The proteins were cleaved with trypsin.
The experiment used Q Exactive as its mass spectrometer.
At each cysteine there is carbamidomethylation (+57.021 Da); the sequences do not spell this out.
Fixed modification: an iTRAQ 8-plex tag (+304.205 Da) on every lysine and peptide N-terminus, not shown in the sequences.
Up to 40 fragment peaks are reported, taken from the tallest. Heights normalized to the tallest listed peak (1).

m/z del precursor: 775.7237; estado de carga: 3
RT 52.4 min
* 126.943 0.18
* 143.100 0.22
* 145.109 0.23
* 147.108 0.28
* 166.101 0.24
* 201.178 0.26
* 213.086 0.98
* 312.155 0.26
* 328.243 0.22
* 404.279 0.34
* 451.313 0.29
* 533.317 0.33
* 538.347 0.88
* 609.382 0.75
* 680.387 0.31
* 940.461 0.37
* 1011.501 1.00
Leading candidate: VEFMEAPDVCSFASK
Reliability: 99%
Close rivals: -
Molecular formula: C89[13C]14H161N23[15N]2O31S2; Theoretical neutral mass: 2324.1642 Da; Mass error: -6.4 ppm; Bond coverage: 8 of 14; Protein: Complement C3 (Q6UAQ6); Position in protein: 845-859
Explained peaks: internal PD (213.086), b1 (404.279), y1 (451.313), b2 (533.317), y2 (538.347), y3 (609.382), b3 (680.387), b5 (940.461), b6 (1011.501)